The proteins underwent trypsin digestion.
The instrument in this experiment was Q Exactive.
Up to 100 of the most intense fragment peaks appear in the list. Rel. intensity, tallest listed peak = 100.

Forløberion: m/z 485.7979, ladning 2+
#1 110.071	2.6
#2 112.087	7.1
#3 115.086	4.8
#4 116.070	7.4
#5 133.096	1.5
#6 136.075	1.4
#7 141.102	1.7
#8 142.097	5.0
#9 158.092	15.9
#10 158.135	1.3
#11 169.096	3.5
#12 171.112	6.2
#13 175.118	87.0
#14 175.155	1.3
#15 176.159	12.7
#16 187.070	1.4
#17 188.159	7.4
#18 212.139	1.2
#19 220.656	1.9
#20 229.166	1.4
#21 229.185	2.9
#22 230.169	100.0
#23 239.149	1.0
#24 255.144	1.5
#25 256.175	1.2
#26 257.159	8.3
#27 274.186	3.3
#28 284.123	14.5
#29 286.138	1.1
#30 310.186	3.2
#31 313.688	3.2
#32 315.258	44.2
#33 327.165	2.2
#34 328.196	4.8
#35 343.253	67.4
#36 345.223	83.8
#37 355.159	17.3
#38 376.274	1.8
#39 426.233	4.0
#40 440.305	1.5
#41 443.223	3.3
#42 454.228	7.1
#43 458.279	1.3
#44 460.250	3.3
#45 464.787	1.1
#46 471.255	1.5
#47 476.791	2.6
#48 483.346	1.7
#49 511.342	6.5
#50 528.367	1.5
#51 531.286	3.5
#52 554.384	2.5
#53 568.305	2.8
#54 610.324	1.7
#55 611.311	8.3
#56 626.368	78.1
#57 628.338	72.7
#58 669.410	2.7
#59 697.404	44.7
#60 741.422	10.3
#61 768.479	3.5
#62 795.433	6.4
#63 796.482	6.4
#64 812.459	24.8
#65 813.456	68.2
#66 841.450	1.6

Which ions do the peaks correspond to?
y1 +R 175.118, y2 +V 274.186, y3 +A 345.223, y4 +D 460.250, y5 +A 531.286, y6 +P 628.338, b1 +[+229.1629]-L 343.253, b2 +P 440.305, b3 +A 511.342, b4 +D 626.368, b5 +A 697.404, y1-NH3 158.092, y2-H2O 256.175, y2-NH3 257.159, y3-NH3 328.196, y4-NH3 443.223, y6-H2O 610.324, y6-NH3 611.311, a1 315.258, a3 483.346, a5 669.410, precursor-H2O++ 476.791, int. PA-CO 141.102, int. PA 169.096, int. AV 171.112, int. AD 187.070, int. PAD 284.123, int. DAV 286.138, int. PADA 355.159, int. PADAV 454.228, immonium R-NH3 112.087, whole tag 230.169

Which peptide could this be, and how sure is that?
#1 [+229.1629]-LPADAVR, almost certain